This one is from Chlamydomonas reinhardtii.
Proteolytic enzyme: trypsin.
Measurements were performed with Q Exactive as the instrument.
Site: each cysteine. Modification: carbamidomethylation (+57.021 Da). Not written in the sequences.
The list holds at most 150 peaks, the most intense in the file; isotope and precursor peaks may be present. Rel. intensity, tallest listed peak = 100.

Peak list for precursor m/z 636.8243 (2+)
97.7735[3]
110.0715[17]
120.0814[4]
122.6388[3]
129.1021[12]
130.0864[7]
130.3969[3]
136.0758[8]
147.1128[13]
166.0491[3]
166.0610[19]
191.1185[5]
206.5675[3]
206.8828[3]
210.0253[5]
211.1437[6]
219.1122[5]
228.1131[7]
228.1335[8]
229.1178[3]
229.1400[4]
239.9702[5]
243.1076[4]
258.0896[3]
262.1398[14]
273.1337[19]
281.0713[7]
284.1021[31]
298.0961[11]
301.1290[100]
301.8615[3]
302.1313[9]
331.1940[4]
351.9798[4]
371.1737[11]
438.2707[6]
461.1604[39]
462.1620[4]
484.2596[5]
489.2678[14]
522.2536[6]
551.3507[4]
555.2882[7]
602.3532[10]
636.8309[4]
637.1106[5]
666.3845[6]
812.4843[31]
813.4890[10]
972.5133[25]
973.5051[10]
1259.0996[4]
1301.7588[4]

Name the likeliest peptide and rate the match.
  YHCPIINLDK: 0.99

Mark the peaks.
y1 147.1128 | y2 262.1398 | y4 489.2678 | y5 602.3532 | y7 812.4843 | y8 972.5133 | y9++ 555.2882 | b2 301.1290 | b3 461.1604 | y1-H2O 129.1021 | y1-NH3 130.0864 | a2 273.1337 | int PI 211.1437 | int IN 228.1335 | int LD 229.1178 | int CP 258.0896 | int HC 298.0961 | int CPI 371.1737 | int PIIN 438.2707 | int CPII 484.2596 | int PIINLD 666.3845 | imm H 110.0715 | imm Y 136.0758 | b2 iso1 302.1313 | b3 iso1 462.1620 | y7 iso1 813.4890

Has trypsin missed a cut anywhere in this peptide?
Missed cleavages: none.

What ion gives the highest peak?
What appears at m/z 301.1290 is b2, namely the first 2 residues (YH), charge 1+.

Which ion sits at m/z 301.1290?
m/z 301.1290 = b2; the first 2 residues (YH), charge 1+.